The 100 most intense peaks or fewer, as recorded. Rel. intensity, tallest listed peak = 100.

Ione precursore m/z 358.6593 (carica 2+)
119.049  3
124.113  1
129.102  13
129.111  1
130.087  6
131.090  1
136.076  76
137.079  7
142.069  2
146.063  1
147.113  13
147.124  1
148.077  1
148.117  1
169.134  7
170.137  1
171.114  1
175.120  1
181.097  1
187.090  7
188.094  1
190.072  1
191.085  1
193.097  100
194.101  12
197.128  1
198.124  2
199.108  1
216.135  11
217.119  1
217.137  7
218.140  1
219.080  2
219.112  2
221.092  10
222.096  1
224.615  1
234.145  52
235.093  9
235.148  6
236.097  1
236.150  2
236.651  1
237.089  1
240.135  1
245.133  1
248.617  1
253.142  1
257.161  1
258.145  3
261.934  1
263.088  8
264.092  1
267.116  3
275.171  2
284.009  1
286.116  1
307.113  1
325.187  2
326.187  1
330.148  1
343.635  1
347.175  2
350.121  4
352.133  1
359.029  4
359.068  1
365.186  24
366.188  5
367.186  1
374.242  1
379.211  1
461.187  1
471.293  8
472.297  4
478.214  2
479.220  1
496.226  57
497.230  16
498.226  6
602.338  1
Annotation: 129.102 is y1-18 | 130.087 is y1-17 | 131.090 is y1-17 isotope | 136.076 is Imm-Y | 137.079 is Imm-Y isotope | 147.113 is y1 | 148.117 is y1 isotope | 191.085 is internal MS-28 | 193.097 is a2 | 194.101 is a2 isotope | 216.135 is y2-18 | 217.119 is y2-17 | 219.080 is internal MS | 221.092 is b2 | 222.096 is b2 isotope | 234.145 is y2 | 235.093 is internal MM-28 | 235.148 is y2 isotope | 236.097 is internal MM-28 isotope | 236.150 is y2 2nd isotope | 248.617 is y4^2 | 263.088 is internal MM | 264.092 is internal MM isotope | 330.148 is y5^2 | 347.175 is y3-18 | 350.121 is internal MMS | 352.133 is b3 | 365.186 is y3 | 366.188 is y3 isotope | 478.214 is y4-18 | 479.220 is y4-18 isotope | 496.226 is y4 | 497.230 is y4 isotope
Assignment: GYMMSK, 0.95
Monoisotopic mass: 715.3033 Da
Error: +1.0 ppm
Share of listed intensity explained: 85%
From protein: Reticulophagy regulator 3 (RETREG3, Q86VR2)
Protein's organism: Homo sapiens
Neutral mass: 715.304 Da

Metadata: Sample origin: Homo sapiens. Proteins were cut into peptides with trypsin. Fragmentation mode: HCD.